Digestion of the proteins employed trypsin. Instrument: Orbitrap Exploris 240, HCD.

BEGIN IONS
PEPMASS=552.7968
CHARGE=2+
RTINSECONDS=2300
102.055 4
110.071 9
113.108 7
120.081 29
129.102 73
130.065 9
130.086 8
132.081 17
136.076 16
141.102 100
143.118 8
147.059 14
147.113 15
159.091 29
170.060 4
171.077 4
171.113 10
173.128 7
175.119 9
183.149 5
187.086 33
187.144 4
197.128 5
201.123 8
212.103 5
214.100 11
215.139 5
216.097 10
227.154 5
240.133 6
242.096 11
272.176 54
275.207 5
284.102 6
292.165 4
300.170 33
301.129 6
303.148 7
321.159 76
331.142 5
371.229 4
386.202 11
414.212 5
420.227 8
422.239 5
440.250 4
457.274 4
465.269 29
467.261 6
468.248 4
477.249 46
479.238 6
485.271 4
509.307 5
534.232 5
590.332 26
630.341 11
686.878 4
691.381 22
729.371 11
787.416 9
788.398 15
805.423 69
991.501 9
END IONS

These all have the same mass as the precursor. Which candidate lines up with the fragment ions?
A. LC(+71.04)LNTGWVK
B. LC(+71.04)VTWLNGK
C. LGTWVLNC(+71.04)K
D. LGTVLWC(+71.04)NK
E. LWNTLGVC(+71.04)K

Option E, LWNTLGVC(+71.04)K. b and y ions matched in the spectrum: 3 for A, 3 for B, 4 for C, 4 for D and 10 for E.

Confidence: 90%
Identified fragments: 321.159 -> y2; 129.102 -> y1-18; 805.423 -> y7; 272.176 -> a2; 477.249 -> y4; 300.170 -> b2; 159.091 -> imm W; 590.332 -> y5; 691.381 -> y6; 788.398 -> y7-17; 147.113 -> y1; 386.202 -> int. NTLG; 171.113 -> int. LG; 216.097 -> int. NT; 787.416 -> y7-18; 991.501 -> y8; 143.118 -> int. LG-28; 130.086 -> y1-17; 420.227 -> y3; 303.148 -> y2-18; 301.129 -> int. WN; 197.128 -> int. TL-18; 414.212 -> b3; 215.139 -> int. TL; 331.142 -> int. GVC(+71.04); 187.144 -> int. TL-28; 371.229 -> int. TLGV